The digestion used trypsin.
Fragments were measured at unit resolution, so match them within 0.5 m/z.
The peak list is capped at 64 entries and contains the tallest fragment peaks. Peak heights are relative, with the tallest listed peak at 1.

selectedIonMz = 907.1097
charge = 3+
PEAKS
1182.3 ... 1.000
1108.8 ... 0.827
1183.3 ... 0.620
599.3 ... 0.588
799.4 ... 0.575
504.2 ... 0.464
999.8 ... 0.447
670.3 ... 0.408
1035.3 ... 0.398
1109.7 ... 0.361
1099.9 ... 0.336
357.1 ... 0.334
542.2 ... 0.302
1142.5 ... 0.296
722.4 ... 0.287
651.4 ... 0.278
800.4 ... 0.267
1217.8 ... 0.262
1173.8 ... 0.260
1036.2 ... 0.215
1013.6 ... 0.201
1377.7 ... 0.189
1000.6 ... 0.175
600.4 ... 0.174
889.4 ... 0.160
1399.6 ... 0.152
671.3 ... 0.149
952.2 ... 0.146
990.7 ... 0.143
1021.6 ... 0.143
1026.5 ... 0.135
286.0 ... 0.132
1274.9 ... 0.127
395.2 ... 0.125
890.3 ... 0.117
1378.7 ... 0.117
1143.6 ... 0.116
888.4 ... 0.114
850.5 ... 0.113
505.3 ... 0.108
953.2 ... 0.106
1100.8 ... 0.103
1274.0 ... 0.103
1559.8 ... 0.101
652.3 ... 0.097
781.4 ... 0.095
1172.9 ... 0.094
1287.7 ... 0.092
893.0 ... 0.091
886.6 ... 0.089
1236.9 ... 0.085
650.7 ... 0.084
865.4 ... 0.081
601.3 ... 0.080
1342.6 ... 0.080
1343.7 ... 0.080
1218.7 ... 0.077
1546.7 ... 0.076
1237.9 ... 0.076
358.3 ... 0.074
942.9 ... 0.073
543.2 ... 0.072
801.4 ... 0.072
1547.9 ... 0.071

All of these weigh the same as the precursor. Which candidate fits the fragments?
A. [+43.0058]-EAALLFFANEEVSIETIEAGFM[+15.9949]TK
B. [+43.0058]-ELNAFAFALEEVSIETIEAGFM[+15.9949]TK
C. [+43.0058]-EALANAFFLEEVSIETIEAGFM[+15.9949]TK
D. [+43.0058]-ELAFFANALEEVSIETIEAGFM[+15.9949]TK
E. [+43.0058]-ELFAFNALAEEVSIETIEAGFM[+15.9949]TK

Candidate D, [+43.0058]-ELAFFANALEEVSIETIEAGFM[+15.9949]TK.

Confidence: strong
Ion assignments:
- 286.0: b2
- 357.1: b3
- 358.3: b3 iso1
- 395.2: y3
- 504.2: b4
- 505.3: b4 iso1
- 542.2: y4
- 543.2: y4 iso1
- 599.3: y5
- 600.4: y5 iso1
- 651.4: b5
- 670.3: y6
- 671.3: y6 iso1
- 722.4: b6
- 799.4: y7
- 800.4: y7 iso1
- 850.5: y15++
- 889.4: b8-H2O
- 890.3: b8-H2O iso1
- 942.9: y17++
- 952.2: b17-H2O++
- 999.8: y18++
- 1013.6: y9
- 1026.5: y19-NH3++ or y19-H2O++
- 1035.3: y19++
- 1108.8: y20++
- 1142.5: y10
- 1143.6: y10 iso1
- 1182.3: y21++
- 1217.8: y22++
- 1236.9: b22++
- 1274.0: y23++
- 1342.6: y12
- 1343.7: y12 iso1
- 1377.7: b12
- 1378.7: b12 iso1
- 1559.8: b14-H2O